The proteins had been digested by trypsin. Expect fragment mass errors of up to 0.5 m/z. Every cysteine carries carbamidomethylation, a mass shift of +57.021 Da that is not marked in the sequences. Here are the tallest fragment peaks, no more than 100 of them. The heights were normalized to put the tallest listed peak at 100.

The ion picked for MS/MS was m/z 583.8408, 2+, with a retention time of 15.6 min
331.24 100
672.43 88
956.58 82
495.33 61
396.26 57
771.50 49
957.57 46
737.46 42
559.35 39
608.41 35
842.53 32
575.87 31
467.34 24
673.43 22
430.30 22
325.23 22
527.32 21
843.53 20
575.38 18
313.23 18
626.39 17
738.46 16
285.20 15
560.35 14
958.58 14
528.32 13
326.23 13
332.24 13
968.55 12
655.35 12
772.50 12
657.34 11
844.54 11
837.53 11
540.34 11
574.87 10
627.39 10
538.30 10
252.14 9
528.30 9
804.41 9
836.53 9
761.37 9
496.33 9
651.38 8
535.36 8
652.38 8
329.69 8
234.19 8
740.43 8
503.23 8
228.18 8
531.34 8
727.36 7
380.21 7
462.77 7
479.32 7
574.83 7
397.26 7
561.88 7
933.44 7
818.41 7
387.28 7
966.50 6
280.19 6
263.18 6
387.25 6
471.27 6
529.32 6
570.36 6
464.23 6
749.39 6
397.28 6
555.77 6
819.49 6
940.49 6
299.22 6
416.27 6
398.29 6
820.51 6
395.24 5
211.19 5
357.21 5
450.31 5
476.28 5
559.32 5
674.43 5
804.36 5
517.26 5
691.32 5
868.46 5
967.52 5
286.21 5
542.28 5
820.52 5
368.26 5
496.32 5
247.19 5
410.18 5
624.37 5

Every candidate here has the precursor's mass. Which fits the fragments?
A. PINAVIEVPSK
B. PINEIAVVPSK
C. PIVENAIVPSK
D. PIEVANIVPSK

A: PINAVIEVPSK.

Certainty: 99%
Peak annotations: 211.19 b2, 234.19 y2, 313.23 y3-H2O, 325.23 b3, 331.24 y3, 368.26 a4, 396.26 b4, 397.26 b4 13C, 430.30 y4, 467.34 a5, 495.33 b5, 496.32 b5 13C, 535.36 y10 2+, 542.28 y5-NH3, 559.35 y5, 560.35 y5 13C, 574.87 prec-H2O 2+, 608.41 b6, 655.35 y6-NH3, 672.43 y6, 673.43 y6 13C, 737.46 b7, 738.46 b7 13C, 771.50 y7, 772.50 y7 13C, 836.53 b8, 842.53 y8, 843.53 y8 13C, 956.58 y9, 957.57 y9 13C